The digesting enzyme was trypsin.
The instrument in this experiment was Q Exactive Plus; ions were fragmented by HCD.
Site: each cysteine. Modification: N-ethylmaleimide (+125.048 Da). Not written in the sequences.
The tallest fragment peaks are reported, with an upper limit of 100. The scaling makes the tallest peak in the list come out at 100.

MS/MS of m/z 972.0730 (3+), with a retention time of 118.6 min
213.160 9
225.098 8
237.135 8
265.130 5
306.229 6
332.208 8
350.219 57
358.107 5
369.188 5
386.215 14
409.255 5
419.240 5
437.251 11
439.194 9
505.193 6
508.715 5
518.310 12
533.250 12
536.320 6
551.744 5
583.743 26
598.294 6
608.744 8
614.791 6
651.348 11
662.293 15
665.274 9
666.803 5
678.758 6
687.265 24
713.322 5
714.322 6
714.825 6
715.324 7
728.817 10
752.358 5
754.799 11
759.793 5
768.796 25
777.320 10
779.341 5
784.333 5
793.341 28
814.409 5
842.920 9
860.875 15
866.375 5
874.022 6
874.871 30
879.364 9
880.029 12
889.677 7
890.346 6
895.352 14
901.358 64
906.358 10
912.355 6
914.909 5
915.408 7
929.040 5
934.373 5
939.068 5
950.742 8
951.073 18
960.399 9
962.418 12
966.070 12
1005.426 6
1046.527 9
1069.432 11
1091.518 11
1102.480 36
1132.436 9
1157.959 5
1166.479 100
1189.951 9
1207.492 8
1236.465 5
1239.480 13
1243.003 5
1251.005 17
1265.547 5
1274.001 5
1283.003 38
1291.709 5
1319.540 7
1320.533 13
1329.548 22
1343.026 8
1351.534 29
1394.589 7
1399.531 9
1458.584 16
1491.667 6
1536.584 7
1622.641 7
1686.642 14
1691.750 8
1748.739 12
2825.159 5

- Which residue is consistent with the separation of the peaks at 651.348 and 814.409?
  The observed gap, 163.061, agrees with the residue mass of tyrosine (Y), 163.063.

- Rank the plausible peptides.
  #1 IVHSVDYYNHCEYPYEDEM[Oxidation]PNR (99%)

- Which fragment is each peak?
  y3: 386.215
y4: 533.250
y5: 662.293
y6: 777.320
y7: 906.358
y8: 1069.432
y9: 1166.479
y9^2+: 583.743
y10: 1329.548
y10^2+: 665.274
y11: 1458.584
y12: 1686.642
y13^2+: 912.355
y16^2+: 1132.436
y17^2+: 1189.951
y18^2+: 1239.480
y19^2+: 1283.003
y20^2+: 1351.534
y20^3+: 901.358
b2: 213.160
b3: 350.219
b4: 437.251
b5: 536.320
b6: 651.348
b7: 814.409
b9: 1091.518
b10^2+: 614.791
b11^2+: 728.817
b12^2+: 793.341
b13: 1748.739
b13^2+: 874.871
y3-NH3: 369.188
y5-CH4SO: 598.294
y6-CH4SO: 713.322
y8-CH4SO: 1005.426
y9-CH4SO: 1102.480
y9-CH4SO^2+: 551.744
y10-CH4SO: 1265.547
y11-CH4SO: 1394.589
y12-CH4SO: 1622.641
y17-CH4SO^2+: 1157.959
y18-CH4SO^2+: 1207.492
y19-CH4SO^2+: 1251.005
y19-H2O^2+: 1274.001
y20-CH4SO^2+: 1319.540
y20-NH3^2+: 1343.026
b3-H2O: 332.208
b4-H2O: 419.240
b5-H2O: 518.310
b12-H2O^2+: 784.333
a4: 409.255
prec-CH4SO^3+: 950.742
prec-H2O^3+: 966.070
int(HS): 225.098
int(VH): 237.135
int(CE): 358.107
int(HSVD): 439.194
int(PYED): 505.193
prec-CH4SO^3+ iso1: 951.073